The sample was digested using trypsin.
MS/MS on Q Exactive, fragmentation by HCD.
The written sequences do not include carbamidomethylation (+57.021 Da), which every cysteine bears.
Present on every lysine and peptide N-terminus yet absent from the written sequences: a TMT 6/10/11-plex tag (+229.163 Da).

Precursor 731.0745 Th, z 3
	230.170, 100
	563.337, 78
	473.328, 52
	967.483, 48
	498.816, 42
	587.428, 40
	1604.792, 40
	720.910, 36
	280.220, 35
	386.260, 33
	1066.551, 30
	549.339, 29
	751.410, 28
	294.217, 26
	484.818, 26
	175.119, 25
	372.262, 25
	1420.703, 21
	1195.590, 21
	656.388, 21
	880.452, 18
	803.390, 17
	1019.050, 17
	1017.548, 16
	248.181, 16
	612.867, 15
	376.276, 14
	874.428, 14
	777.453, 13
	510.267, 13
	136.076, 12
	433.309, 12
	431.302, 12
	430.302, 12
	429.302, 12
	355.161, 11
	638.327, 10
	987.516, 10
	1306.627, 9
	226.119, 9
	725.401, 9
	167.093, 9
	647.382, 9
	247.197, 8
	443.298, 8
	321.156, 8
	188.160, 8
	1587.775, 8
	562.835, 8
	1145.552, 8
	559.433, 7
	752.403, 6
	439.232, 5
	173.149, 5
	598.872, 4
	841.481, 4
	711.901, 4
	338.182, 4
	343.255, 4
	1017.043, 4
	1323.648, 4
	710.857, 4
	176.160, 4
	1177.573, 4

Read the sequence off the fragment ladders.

The 3+ precursor at m/z 731.0745 corresponds to a neutral mass of 2190.202 Da.

y series, reading in from the C-terminus, initial value water plus a proton (19.018):
y1 175.119: +156.101 = R
y2 338.182: +163.063 = Y
y3 439.232: +101.050 = T
y4 510.267: +71.035 = A
y5 638.327: +128.060 = Q
y6 751.410: +113.083 = L/I
y7 880.452: +129.042 = E
y8 967.483: +87.031 = S
y9 1066.551: +99.068 = V
y10 1195.590: +129.039 = E
y11 1323.648: +128.058 = Q
y12 1420.703: +97.055 = P
y14 1604.792: +184.089 = a gap (could be P + S, in either order)
The last y ion falls 586.42 short of MH+, which corresponds to K(+229.16) with the terminal +229.16

So far the sequence reads K[184.089 Da]PQEVSELQATYR, with masses in place of the unread parts. Read L as L or I.

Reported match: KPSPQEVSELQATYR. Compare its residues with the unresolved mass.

Gap 184.089 -> PS (184.085)
The whole peptide comes to 2190.205 Da, against 2190.202 measured.

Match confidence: 99%
Explained peaks: y1 175.119, y2 338.182, y3 439.232, y4 510.267, y5 638.327, y6 751.410, y7 880.452, y8 967.483, y9 1066.551, y10 1195.590, y11 1323.648, y12 1420.703, y12²⁺ 710.857, y14 1604.792, b1 587.428, b1²⁺ 294.217, b3²⁺ 386.260, b5²⁺ 498.816, b6²⁺ 563.337, b7²⁺ 612.867, b8²⁺ 656.388, b9²⁺ 720.910, b10²⁺ 777.453, b11²⁺ 841.481, y2-NH3 321.156, y11-NH3 1306.627, y14-NH3 1587.775, b8-H2O²⁺ 647.382, b9-H2O²⁺ 711.901, a1 559.433, parent-NH3³⁺ 725.401, int. PQ 226.119, int. PQE 355.161, Imm-Y 136.076, intact tag 230.170